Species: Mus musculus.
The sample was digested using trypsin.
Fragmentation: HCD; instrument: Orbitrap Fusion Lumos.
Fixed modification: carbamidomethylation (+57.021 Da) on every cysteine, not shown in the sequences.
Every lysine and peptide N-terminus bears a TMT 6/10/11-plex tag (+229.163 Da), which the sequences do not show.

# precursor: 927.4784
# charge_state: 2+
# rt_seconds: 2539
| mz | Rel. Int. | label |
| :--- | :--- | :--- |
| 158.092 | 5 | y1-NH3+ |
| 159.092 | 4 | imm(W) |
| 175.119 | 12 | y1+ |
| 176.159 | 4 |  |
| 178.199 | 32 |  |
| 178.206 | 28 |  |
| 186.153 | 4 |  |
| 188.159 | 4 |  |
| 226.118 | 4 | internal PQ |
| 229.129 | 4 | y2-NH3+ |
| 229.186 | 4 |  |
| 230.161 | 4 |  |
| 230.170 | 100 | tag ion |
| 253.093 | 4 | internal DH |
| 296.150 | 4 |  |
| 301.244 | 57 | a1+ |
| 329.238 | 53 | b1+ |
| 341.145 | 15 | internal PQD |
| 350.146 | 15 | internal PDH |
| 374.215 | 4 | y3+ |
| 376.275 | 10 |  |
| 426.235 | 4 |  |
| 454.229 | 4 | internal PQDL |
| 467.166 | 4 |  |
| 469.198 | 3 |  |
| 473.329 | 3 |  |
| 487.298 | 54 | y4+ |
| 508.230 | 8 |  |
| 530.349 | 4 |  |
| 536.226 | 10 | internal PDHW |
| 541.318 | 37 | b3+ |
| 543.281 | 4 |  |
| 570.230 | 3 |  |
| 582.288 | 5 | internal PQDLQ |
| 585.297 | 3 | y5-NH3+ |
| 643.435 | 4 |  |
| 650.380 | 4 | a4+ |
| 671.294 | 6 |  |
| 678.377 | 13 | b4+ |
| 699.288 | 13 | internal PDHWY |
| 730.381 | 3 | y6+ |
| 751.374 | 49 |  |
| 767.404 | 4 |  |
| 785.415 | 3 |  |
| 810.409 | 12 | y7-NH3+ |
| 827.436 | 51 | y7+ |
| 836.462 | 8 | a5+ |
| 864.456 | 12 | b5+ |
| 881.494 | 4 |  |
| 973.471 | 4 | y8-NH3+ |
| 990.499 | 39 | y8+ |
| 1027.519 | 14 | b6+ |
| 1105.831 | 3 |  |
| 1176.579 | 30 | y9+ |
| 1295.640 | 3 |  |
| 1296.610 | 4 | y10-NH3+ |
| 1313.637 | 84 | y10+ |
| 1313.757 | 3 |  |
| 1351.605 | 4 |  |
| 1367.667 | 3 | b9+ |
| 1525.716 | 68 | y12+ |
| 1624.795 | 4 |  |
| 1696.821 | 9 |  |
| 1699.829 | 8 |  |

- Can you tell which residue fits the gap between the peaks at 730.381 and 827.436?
  The interval measures 97.055 and matches proline (P), residue mass 97.053.

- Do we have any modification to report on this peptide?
  None to report.

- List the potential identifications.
  VPDHWYPQDLQAR
Confidence: confident, 99%
Other contenders: none

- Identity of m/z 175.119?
  m/z 175.119 = y1+; the last residue (R), charge 1+.

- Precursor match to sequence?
  The deviation from the calculated m/z of 927.4784 is 0.0 ppm.

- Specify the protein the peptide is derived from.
  Glutathione S-transferase theta-1 (Gstt1, Q64471), residues 80 to 92.

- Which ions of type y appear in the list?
  y1, y3, y4, y6, y7, y8, y9, y10 and y12.